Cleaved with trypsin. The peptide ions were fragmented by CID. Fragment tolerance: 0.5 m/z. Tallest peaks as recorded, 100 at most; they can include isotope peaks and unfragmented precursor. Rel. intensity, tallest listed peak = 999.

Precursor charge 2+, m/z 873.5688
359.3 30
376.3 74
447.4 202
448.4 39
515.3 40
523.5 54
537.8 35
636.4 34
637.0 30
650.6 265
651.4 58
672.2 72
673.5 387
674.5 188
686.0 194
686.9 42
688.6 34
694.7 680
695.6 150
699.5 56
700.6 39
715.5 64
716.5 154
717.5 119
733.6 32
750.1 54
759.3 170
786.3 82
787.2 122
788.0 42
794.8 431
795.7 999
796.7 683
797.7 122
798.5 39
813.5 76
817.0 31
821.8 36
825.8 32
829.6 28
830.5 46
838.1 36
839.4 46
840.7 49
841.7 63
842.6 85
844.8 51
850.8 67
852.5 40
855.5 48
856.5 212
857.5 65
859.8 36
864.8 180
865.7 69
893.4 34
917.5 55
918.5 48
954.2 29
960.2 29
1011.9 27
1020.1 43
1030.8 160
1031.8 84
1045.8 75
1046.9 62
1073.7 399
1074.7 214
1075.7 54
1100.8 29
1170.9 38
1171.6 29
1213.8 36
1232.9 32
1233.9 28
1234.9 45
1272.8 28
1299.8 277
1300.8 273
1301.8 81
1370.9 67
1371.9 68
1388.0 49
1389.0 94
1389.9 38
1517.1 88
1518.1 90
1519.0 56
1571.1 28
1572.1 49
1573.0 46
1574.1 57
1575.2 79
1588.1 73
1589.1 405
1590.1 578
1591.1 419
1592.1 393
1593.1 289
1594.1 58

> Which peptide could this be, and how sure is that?
[TMT6plex]-EK[TMT6plex]K[TMT6plex]PEAK[TMT6plex]
Probability correct: 95%

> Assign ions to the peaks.
y1+	376.3
y2+	447.4
y2+ M+1	448.4
b5++	650.6
y4+	673.5
y4+ M+1	674.5
a2+	688.6
y6++	694.7
b2-NH3+	699.5
b2+	716.5
precursor-H2O++	864.8
y5+	1030.8
y5+ M+1	1031.8
a3+	1045.8
b3+	1073.7
b3+ M+1	1074.7
b4+	1170.9
b5+	1299.8
b5+ M+1	1300.8
y6+	1388.0

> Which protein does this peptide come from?
Large ribosomal subunit protein eL6 (RPL6, Q02878), residues 13 to 19.

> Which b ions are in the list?
b2, b3, b4 and b5.